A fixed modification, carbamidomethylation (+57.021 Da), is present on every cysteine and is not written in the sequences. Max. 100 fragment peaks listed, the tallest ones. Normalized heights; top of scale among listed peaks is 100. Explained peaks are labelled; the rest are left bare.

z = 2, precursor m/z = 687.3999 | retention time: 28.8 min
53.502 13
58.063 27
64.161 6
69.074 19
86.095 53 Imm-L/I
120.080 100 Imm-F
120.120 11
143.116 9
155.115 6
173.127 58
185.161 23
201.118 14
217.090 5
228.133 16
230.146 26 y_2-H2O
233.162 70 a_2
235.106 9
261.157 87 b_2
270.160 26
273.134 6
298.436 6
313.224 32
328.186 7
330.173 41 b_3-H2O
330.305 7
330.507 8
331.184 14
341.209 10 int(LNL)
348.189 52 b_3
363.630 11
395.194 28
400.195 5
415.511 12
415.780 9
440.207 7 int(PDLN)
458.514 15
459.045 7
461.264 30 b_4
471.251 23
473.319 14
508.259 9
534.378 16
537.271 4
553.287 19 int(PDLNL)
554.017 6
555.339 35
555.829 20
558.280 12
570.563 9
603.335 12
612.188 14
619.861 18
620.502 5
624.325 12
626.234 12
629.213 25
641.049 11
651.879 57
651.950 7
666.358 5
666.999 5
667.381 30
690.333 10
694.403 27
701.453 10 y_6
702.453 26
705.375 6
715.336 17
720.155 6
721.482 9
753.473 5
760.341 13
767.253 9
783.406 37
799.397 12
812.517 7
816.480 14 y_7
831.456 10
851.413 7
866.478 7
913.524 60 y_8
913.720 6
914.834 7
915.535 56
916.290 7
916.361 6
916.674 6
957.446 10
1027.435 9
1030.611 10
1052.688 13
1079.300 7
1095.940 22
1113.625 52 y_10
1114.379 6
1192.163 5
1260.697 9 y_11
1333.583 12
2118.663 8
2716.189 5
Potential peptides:
1. IFSLPDLNLITK (firm, 99%)
Molecular formula: C65H108N14O18 | Monoisotopic mass: 1372.7966 Da | Precursor error: -8.3 ppm | Bonds covered: 6 of 11 | Observed mass: 1372.785 Da | Stretches of unproven order: L7-K12

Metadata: Bottom-up proteomic survey of Sesbania bispinosa seed proteins. Seed protein extract was fractionated by ammonium sulfate precipitation (30%, 60%, 90% saturation), separated by SDS-PAGE, and gel bands were digested and analysed by LC-MS/MS to catalogue the seed proteome. Recorded for this sample: organism: Sesbania bispinosa; material: seed; extract: Tris-HCl buffer extract, ammonium sulfate precipitated, SDS-PAGE in-gel tryptic digest. Proteolysis: trypsin. Data acquired on 6540 Q-TOF LC/MS.